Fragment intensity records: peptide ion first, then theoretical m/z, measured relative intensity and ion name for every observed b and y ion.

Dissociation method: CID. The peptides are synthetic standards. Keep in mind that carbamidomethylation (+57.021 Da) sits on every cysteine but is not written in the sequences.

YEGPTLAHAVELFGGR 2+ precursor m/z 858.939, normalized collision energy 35
(289.162, 2.0) [y3]
(350.135, 2.0) [b3]
(436.230, 6.0) [y4]
(493.264, 3.0) [y9++]
(549.314, 14.0) [y5]
(585.325, 3.0) [y11++]
(635.849, 1.0) [y12++]
(641.327, 1.0) [b12++]
(661.319, 4.0) [b6]
(678.357, 16.0) [y6]
(684.375, 16.0) [y13++]
(712.886, 100.0) [y14++]
(714.862, 8.0) [b13++]
(732.356, 4.0) [b7]
(777.425, 27.0) [y7]
(848.462, 28.0) [y8]
(869.415, 6.0) [b8]
(940.452, 9.0) [b9]
(985.521, 67.0) [y9]
(1039.521, 11.0) [b10]
(1056.558, 64.0) [y10]
(1168.563, 10.0) [b11]
(1169.643, 13.0) [y11]
(1270.690, 3.0) [y12]
(1281.647, 6.0) [b12]
(1367.743, 2.0) [y13]
(1424.765, 5.0) [y14]
(1428.716, 5.0) [b13]

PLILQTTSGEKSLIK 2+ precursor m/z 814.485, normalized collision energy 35
(260.197, 2.5) [y2]
(324.228, 11.1) [b3]
(373.281, 3.7) [y3]
(437.312, 4.9) [b4]
(460.313, 4.9) [y4]
(481.779, 2.5) [y9++]
(532.303, 1.2) [y10++]
(565.371, 8.6) [b5]
(584.832, 2.5) [b11++]
(588.408, 9.9) [y5]
(596.333, 4.9) [y11++]
(628.348, 8.6) [b12++]
(652.875, 9.9) [y12++]
(666.419, 4.9) [b6]
(684.890, 13.6) [b13++]
(709.417, 19.8) [y13++]
(717.451, 4.9) [y6]
(741.432, 18.5) [b14++]
(765.959, 11.1) [y14++]
(767.466, 6.2) [b7]
(774.472, 100.0) [y7]
(854.498, 2.5) [b8]
(861.504, 11.1) [y8]
(911.520, 1.2) [b9]
(962.552, 17.3) [y9]
(1040.562, 8.6) [b10]
(1063.599, 28.4) [y10]
(1168.657, 3.7) [b11]
(1191.658, 17.3) [y11]
(1255.689, 4.9) [b12]
(1304.742, 14.8) [y12]
(1368.773, 8.6) [b13]
(1417.826, 2.5) [y13]
(1481.857, 9.9) [b14]

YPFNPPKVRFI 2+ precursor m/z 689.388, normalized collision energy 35
(261.123, 6.0) [b2]
(380.247, 6.0) [y6++]
(408.192, 6.0) [b3]
(428.774, 21.0) [y7++]
(435.271, 6.0) [y3]
(485.795, 11.0) [y8++]
(522.235, 19.0) [b4]
(534.340, 6.0) [y4]
(550.306, 9.0) [b9++]
(559.329, 17.0) [y9++]
(607.856, 42.0) [y10++]
(619.287, 2.0) [b5]
(623.840, 5.0) [b10++]
(662.435, 3.0) [y5]
(759.488, 16.0) [y6]
(844.435, 1.0) [b7]
(856.540, 100.0) [y7]
(943.504, 2.0) [b8]
(970.583, 23.0) [y8]
(1117.652, 12.0) [y9]

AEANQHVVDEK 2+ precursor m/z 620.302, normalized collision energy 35
(201.087, 6.0) [b2]
(272.124, 1.2) [b3]
(276.155, 50.6) [y2]
(375.680, 2.4) [b7++]
(386.167, 3.6) [b4]
(391.182, 26.5) [y3]
(427.722, 1.2) [y7++]
(484.743, 15.7) [y8++]
(490.251, 26.5) [y4]
(514.226, 7.2) [b5]
(520.262, 83.2) [y9++]
(547.249, 3.6) [b10++]
(584.783, 13.3) [y10++]
(589.319, 32.5) [y5]
(651.284, 8.4) [b6]
(726.378, 30.1) [y6]
(750.353, 28.9) [b7]
(849.421, 28.9) [b8]
(854.437, 7.2) [y7]
(964.448, 100.0) [b9]
(968.480, 26.5) [y8]
(1039.517, 19.3) [y9]
(1093.491, 12.0) [b10]

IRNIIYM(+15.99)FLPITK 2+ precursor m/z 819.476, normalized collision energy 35
(248.160, 5.0) [y2]
(458.297, 27.0) [y4]
(460.755, 1.0) [b7++]
(497.319, 1.0) [b4]
(534.289, 2.0) [b8++]
(571.381, 4.0) [y5]
(590.831, 2.0) [b9++]
(610.404, 5.0) [b5]
(639.357, 2.0) [b10++]
(684.883, 4.0) [y11++]
(718.450, 4.0) [y6]
(746.423, 3.0) [b12++]
(762.934, 100.0) [y12++]
(773.467, 11.0) [b6]
(865.485, 2.0) [y7]
(920.502, 4.0) [b7]
(1028.548, 3.0) [y8]
(1067.571, 7.0) [b8]
(1141.633, 2.0) [y9]
(1180.655, 52.0) [b9]
(1368.760, 2.0) [y11]
(1390.792, 10.0) [b11]
(1491.839, 4.0) [b12]